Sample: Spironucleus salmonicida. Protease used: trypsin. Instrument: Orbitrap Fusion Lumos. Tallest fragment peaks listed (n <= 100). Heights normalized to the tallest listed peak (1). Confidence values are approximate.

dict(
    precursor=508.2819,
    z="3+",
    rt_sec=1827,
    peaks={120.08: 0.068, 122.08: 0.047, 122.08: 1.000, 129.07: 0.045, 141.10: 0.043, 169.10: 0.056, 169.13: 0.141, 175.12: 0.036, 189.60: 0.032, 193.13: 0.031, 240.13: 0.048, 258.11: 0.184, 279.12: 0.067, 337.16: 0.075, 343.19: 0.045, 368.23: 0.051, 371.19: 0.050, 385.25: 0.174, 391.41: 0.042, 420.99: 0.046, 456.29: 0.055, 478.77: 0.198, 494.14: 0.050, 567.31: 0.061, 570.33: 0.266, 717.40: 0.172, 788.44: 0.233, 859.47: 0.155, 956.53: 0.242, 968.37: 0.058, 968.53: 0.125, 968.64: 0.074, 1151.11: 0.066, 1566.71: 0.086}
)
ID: AGELPVPAAFNAPIR [99%]
Elemental formula: C70H111N19O19
Error: -4.3 ppm
Matched intensity: 54%
Bond coverage: 11 of 14
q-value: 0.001
Protein: Large ribosomal subunit protein uL4 (SS50377_18866, V6LLG6)
Taxon: Spironucleus salmonicida
Order not fixed by the main ion series: A1-G2, P5-V6, P13-I14
Interpreted peaks: 570.33 is y5 | 956.53 is y9 | 788.44 is y7 | 478.77 is y9(2+) | 258.11 is b3 | 385.25 is y3 | 717.40 is y6 | 859.47 is y8 | 120.08 is Imm-F | 567.31 is b6 | 169.10 is int PA | 456.29 is y4 | 368.23 is y3-NH3 | 371.19 is b4 | 240.13 is int PAA | 129.07 is b2 | 343.19 is a4 | 141.10 is int PA-CO | 175.12 is y1 | 193.13 is y3(2+)